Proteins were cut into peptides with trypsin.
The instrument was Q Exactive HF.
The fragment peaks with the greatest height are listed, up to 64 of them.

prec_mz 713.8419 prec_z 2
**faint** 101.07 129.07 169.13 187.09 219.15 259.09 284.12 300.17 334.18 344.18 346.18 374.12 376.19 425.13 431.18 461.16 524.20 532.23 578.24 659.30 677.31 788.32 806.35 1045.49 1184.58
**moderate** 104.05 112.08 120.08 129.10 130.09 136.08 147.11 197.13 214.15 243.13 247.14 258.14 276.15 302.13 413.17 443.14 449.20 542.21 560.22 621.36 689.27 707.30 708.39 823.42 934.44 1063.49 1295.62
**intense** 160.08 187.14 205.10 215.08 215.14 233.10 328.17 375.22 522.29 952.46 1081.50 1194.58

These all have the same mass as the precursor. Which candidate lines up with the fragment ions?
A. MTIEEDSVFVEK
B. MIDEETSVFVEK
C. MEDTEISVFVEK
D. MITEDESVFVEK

Option A.

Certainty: 0.99
Ion assignments:
  1081.50 y9
  215.08 b2-H2O
  952.46 y8
  522.29 y4
  205.10 a2
  233.10 b2
  187.14 TI-CO internal
  1194.58 y10
  215.14 TI internal
  328.17 b3-H2O
  375.22 y3
  823.42 y7
  104.05 immonium M
  708.39 y6
  276.15 y2
  243.13 IE internal
  120.08 immonium F
  258.14 y2-H2O
  147.11 y1
  129.10 y1-H2O
  1063.49 y9-H2O
  197.13 TI-H2O internal
  621.36 y5
  130.09 y1-NH3
  934.44 y8-H2O
  247.14 VF internal
  302.13 DSV internal
  449.20 DSVF internal
  259.09 EE internal
  344.18 TIE internal
  376.19 FVE internal
  374.12 EED internal
  346.18 b3
  334.18 SVF internal
  788.32 b7-H2O
  219.15 VF-CO internal
  284.12 DSV-H2O internal